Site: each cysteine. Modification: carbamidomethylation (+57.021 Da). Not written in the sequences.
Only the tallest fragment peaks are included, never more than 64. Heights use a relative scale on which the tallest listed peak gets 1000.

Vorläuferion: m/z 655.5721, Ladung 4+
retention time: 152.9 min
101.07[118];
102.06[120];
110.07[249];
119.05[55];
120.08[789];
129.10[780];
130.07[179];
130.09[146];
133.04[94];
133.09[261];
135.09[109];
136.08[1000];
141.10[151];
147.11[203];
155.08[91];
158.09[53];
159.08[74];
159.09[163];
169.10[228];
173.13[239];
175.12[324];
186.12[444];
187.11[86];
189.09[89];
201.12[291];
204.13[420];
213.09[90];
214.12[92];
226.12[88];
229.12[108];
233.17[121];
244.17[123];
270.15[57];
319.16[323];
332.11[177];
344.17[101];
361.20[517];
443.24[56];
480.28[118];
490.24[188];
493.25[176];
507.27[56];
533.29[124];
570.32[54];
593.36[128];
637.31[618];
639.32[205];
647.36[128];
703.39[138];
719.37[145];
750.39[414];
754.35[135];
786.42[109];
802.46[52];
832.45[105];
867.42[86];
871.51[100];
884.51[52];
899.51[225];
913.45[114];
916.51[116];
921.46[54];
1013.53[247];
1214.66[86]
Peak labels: Q immonium at 101.07; E immonium at 102.06; F immonium at 120.08; C(cam) immonium at 133.04; Y immonium at 136.08; y_1-NH3 at 158.09; b_2 at 159.08; W immonium at 159.09; y_1 at 175.12; int(TS) at 189.09; y_4++ at 319.16; y_2-NH3 at 344.17; y_2 at 361.20; b_4 at 443.24; y_3 at 490.24; y_4 at 637.31; y_5 at 750.39; b_7 at 786.42; b_8 at 899.51; y_6 at 913.45
Best hit: GTQRPVFLKETSDCSYLFEWR (prob. 99%)
PTMs: only the fixed ones; Elemental formula: C118H175N31O35S; Mass error: +0.2 ppm; Share of listed intensity explained: 44%; Protein match: Cation-independent mannose-6-phosphate receptor (IGF2R, P11717); Protein's organism: Homo sapiens; Stretches of unproven order: G1-T2, Q3-R4, P5-F7, K9-S15

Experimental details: Taxonomy: Homo sapiens. Experimental condition: material: fibroblast cells; treatment: interleukin 1-beta; extract: nuclear protein fraction; method: data-dependent LC-MS/MS, Q Exactive, label-free. Enzyme used for proteolysis: trypsin. Acquired with HCD fragmentation.